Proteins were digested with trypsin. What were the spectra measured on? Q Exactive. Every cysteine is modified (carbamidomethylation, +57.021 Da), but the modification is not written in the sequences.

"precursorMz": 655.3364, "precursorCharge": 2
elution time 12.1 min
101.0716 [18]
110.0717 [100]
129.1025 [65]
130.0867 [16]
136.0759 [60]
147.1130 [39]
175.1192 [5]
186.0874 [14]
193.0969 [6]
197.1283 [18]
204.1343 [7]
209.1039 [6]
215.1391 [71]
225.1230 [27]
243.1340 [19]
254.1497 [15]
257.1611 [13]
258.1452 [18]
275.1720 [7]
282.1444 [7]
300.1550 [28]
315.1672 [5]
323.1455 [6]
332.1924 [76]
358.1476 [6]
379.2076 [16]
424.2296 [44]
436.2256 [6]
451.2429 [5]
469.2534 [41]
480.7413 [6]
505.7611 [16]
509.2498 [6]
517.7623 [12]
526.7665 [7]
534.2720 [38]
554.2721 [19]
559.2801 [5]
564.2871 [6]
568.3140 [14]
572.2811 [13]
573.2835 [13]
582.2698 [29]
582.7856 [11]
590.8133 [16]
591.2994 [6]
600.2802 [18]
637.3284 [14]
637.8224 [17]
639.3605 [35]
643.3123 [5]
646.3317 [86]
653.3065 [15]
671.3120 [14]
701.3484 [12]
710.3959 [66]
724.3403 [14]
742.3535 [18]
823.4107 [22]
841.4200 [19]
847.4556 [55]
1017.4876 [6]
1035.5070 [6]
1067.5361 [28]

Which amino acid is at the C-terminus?
Lysine, written K.

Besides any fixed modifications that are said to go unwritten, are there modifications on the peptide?
No modification to report.

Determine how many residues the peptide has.
12 residues in total.

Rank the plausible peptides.
ELGYHAAVHGQK
How sure: firm
Alternative assignments: none

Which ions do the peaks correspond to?
101.0716: immonium Q, 110.0717: immonium H, 129.1025: y1-18, 130.0867: y1-17, 136.0759: immonium Y, 147.1130: y1, 186.0874: int GQ, 209.1039: int HA, 215.1391: a2, 225.1230: b2-18, 243.1340: b2, 257.1611: y2-18, 258.1452: y2-17, 275.1720: y2, 282.1444: b3-18, 300.1550: b3, 315.1672: y3-17, 323.1455: int HGQ, 332.1924: y3, 379.2076: int HAAV, 424.2296: y8^2, 451.2429: y4-18, 469.2534: y4, 480.7413: b9-18^2, 505.7611: y9^2, 509.2498: b10-18^2, 534.2720: y10^2, 568.3140: y5, 572.2811: a5, 573.2835: b11-18^2, 582.2698: b5-18, 590.8133: y11^2, 600.2802: b5, 639.3605: y6, 646.3317: p-18^2, 653.3065: b6-18, 671.3120: b6, 710.3959: y7, 724.3403: b7-18, 742.3535: b7, 823.4107: b8-18, 841.4200: b8, 847.4556: y8, 1017.4876: b10-18, 1035.5070: b10, 1067.5361: y10

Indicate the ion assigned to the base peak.
m/z 110.0717 is labelled immonium H, which refers to the immonium ion of histidine.

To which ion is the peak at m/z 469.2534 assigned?
m/z 469.2534 corresponds to y4, i.e. the last 4 residues (HGQK), charge 1+.

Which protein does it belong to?
Exodeoxyribonuclease III (BHS09_25950, A0AAE6G365), residues 49 to 60.

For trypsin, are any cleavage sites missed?
No missed cleavages.